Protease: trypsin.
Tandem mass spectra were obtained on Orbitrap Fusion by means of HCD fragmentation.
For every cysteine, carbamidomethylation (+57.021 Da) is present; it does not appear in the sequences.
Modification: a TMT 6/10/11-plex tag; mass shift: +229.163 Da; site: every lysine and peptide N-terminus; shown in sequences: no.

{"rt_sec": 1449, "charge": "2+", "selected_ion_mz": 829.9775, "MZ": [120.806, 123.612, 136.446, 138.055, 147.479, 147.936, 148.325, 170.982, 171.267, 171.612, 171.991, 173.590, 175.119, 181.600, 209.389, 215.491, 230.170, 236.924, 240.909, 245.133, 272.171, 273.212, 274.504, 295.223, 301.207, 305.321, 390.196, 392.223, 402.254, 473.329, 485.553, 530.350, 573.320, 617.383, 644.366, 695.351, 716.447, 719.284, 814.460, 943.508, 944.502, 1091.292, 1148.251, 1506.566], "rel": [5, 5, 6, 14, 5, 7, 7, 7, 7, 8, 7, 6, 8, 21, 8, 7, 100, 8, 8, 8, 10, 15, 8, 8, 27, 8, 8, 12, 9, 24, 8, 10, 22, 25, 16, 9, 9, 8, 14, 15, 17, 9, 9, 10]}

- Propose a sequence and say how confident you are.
  ATGNLQEVSGPK, 99%

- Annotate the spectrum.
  {"473.329": "y2", "530.350": "y3", "617.383": "y4", "716.447": "y5", "301.207": "b1", "402.254": "b2", "573.320": "b4", "814.460": "b6", "943.508": "b7", "273.212": "a1", "230.170": "intact tag"}